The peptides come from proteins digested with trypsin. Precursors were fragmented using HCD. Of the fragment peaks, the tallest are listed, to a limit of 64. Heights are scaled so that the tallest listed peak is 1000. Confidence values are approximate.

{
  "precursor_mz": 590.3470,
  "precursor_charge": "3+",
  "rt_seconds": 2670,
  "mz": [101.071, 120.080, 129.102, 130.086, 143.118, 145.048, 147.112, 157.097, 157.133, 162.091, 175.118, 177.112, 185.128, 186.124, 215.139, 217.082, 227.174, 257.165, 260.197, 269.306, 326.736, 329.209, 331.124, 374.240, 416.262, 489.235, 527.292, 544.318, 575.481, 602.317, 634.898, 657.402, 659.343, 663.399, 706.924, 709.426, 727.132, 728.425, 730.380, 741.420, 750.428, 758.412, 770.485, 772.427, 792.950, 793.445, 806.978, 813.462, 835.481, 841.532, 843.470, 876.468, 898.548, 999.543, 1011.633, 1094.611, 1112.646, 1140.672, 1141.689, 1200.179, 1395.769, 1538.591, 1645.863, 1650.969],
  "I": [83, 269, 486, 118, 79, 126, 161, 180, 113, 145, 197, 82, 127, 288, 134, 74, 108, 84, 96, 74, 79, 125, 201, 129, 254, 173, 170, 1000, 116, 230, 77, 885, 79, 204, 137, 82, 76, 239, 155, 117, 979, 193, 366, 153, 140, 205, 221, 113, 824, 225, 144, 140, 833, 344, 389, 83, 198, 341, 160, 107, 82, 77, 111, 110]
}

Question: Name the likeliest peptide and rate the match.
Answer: VGISSGKEIGALLQQLR
Posterior probability: 99%

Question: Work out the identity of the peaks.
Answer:
- 175.12: y1
- 416.26: y3
- 544.32: y4
- 657.40: y5
- 329.21: y5++
- 770.49: y6
- 841.53: y7
- 898.55: y8
- 1011.63: y9
- 1140.67: y10
- 634.90: y11++
- 663.40: y12++
- 706.92: y13++
- 750.43: y14++
- 806.98: y15++
- 835.48: y16++
- 157.10: b2
- 758.41: b8
- 999.54: b11
- 1112.65: b12
- 741.42: b15++
- 527.29: y4-NH3
- 1395.77: y13-NH3
- 1094.61: b12-H2O
- 129.10: a2
- 157.13: AL-CO internal
- 185.13: AL internal
- 186.12: GK internal
- 227.17: LL internal
- 101.07: Imm-Q

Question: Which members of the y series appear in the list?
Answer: y1, y3, y4, y5, y6, y7, y8, y9, y10, y11, y12, y13, y14, y15 and y16.